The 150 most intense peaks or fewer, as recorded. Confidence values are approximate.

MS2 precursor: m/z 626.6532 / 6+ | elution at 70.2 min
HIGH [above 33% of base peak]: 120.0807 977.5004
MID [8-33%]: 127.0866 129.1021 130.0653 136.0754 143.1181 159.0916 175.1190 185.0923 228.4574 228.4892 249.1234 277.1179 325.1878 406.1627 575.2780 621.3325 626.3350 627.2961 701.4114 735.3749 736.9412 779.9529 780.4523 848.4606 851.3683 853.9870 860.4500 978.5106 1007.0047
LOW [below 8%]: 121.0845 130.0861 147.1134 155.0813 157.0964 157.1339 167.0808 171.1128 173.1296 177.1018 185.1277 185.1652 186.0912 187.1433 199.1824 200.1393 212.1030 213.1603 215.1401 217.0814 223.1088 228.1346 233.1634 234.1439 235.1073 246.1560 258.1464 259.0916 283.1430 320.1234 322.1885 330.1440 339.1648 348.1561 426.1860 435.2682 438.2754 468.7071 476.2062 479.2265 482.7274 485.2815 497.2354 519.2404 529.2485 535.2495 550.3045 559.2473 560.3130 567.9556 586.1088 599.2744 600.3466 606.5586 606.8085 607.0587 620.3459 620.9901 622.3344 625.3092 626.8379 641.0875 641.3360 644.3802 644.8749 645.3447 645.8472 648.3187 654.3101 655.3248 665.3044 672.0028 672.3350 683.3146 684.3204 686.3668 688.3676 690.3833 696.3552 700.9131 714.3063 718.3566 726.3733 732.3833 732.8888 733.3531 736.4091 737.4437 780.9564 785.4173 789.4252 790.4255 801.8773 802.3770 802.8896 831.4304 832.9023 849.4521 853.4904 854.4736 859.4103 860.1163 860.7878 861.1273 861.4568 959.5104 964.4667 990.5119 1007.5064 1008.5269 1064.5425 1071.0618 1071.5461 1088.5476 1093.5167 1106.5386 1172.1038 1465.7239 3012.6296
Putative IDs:
1. GPPSASWFPSYPNLIKPTLVHTDATIIHDGHEEK [probable, 90%]
Mods: none
Precursor error: -0.9 ppm
Bond coverage: 14 of 33
Organism: Homo sapiens
Measured neutral mass: 3753.876 Da
Order not shown by the fragments: G1-P2, P3-S4, A5-S6, F8-Y11, P12-I15, P17-V20, T22-I26, G30-E33
Identified fragments: imm(F) (120.08); imm(F) M+1 (121.08); a2 (127.09); y1-H2O (129.10); y1-NH3 (130.09); imm(Y) (136.08); y1 (147.11); b2 (155.08); imm(W) (159.09); y2-H2O (258.15); internal PNL (325.19); internal PSY-H2O (330.14); b4 (339.16); internal PSY (348.16); y7++ (426.19); b6-H2O (479.23); y8++ (482.73); b6 (497.24); internal PSYPN (559.25); y5 (599.27); b7-H2O (665.30); internal PSYPNL (672.34); b7 (683.31); b7 M+1 (684.32); y6 (714.31); y13++ (733.35); y14++ (801.88); y14++ M+1 (802.38); y7 (851.37); y23+++ (860.12); y23+++ M+1 (860.45); y23+++ M+2 (860.79); y23+++ M+3 (861.13); y18++ (1007.00); y18++ M+1 (1007.51); y19++ (1071.06)
Further peaks fit a co-eluting peptide: FEELNADLFR, charge 2, m/z 627.31; its peaks: y1 (175.12); b2 (277.12); y2 (322.19); b3 (406.16); y3 (435.27); y5 (621.33); y6 (735.37); y7 (848.46); y8 (977.50)

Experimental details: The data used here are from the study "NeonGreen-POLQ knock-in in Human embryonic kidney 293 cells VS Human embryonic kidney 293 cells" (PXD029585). Sample from Homo sapiens. Sample conditions: strain: HEK-293T; material: nuclear extract; extract: mNeonGreen-Trap immunoprecipitation. The proteins were cleaved with trypsin. Tandem mass spectra were obtained on Orbitrap Exploris 480 by means of HCD fragmentation.